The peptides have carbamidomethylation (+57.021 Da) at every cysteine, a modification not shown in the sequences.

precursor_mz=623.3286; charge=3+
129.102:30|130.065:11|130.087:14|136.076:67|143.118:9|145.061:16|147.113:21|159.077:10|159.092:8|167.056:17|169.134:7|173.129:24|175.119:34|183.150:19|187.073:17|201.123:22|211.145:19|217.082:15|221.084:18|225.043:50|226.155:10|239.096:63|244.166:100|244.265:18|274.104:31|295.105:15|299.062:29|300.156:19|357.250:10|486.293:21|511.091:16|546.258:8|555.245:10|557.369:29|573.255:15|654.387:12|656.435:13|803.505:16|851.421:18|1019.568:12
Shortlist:
#1 SGELADYISEFVSLLPK (high, 99%)
Modified residues: none
Molecular formula: C86H134N18O28
Error: +1.3 ppm
Share of listed intensity explained: 45%
Backbone bonds with an ion: 9 of 16
Residues the ladder does not order: S1-G2, L4-D6, Y7-E10, S13-L14
Peak identities:
244.166,y2+
136.076,imm. Y
274.104,b3+
129.102,y1-H2O+
557.369,y5+
147.113,y1+
300.156,internal-GEL
803.505,y7+
145.061,b2+
573.255,b6+
130.087,y1-NH3+
656.435,y6+
357.250,y3+
226.155,y2-H2O+
555.245,b6-H2O+

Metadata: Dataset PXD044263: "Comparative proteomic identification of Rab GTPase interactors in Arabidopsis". The sample was obtained from Arabidopsis thaliana. Recorded for this sample: strain: Col-0; material: roots; treatment: naphthyl acetic acid; dose: 5 µM; time: 3 days after treatment (17 days growth); medium: 0.3x Murashige and Skoog, 1% sucrose, liquid; extract: anti-GFP co-immunoprecipitation of crosslinked microsomes. enzyme=trypsin. Measured on Q Exactive.